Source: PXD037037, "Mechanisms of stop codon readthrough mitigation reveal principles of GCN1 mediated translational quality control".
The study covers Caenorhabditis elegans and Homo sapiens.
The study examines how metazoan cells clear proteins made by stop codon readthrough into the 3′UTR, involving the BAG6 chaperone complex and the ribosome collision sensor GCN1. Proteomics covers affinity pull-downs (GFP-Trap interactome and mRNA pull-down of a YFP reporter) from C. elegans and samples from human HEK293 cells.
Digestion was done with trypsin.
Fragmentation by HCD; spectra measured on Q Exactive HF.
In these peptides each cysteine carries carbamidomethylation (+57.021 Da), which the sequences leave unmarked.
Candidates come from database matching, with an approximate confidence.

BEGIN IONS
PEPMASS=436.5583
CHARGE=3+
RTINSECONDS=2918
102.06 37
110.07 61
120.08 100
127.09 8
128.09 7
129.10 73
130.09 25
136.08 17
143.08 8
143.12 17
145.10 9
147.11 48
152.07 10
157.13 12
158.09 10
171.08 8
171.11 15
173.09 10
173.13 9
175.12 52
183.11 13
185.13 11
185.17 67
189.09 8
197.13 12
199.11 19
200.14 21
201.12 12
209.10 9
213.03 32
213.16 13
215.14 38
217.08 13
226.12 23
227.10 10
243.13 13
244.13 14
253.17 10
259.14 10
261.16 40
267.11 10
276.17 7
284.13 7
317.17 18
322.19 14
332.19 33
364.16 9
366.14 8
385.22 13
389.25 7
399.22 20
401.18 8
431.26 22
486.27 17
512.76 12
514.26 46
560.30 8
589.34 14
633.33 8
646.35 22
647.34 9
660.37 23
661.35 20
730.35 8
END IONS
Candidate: LRDEFSEVANK
Confidence in the match: very high, 99%
Elemental formula: C56H90N16O20 | Theoretical neutral mass: 1306.6517 Da | Matched intensity: 40% | Backbone bonds with an ion: 8 of 10 | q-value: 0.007 | Neutral mass: 1306.653 Da
Interpreted peaks:
102.06	immonium E
120.08	immonium F
127.09	b2-NH3++
129.10	y1-H2O
130.09	y1-NH3
147.11	y1
244.13	y2-NH3
253.17	b2-NH3
261.16	y2
332.19	y3
385.22	b3
401.18	int RDE
431.26	y4
486.27	a4
514.26	b4
560.30	y5
647.34	y6
730.35	b6-H2O